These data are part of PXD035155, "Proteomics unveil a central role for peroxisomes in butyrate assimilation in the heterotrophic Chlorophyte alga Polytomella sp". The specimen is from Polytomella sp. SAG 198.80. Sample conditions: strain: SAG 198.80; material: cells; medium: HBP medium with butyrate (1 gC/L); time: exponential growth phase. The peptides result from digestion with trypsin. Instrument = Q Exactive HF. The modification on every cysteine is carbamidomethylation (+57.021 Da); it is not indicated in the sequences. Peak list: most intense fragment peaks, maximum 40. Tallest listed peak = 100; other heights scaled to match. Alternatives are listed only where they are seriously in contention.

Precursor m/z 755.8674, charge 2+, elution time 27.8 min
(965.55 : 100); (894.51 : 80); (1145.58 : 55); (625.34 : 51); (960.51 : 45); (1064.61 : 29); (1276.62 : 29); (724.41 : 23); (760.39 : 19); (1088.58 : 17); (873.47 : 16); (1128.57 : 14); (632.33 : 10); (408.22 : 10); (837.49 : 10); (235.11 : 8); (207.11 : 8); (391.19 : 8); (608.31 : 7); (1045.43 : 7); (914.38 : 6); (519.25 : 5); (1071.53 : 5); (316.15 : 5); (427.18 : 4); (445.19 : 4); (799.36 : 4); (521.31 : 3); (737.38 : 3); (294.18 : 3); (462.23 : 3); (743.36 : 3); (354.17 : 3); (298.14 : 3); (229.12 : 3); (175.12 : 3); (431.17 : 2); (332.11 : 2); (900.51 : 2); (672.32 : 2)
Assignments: 175.12 y1; 391.19 y3; 519.25 y4; 632.33 y5; 760.39 y6; 873.47 y7; 960.51 y8; 1145.58 y10; 1276.62 y11; 235.11 b2; 743.36 y6-NH3; 1071.53 y9-NH3; 1128.57 y10-NH3; 207.11 a2
Leading candidate: SFMGQSLQLQSER
Conf.: confident, 99%
Mods: none
Elemental formula: C63H103N19O22S
Monoisotopic mass: 1509.7246 Da
Matched intensity: 37%
Bond coverage: 9 of 12
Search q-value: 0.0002
Protein: PCI domain-containing protein (PPAR00522_LOCUS13665, A0A7S0YIT4)
Location: 360-372
Measured neutral mass: 1509.720 Da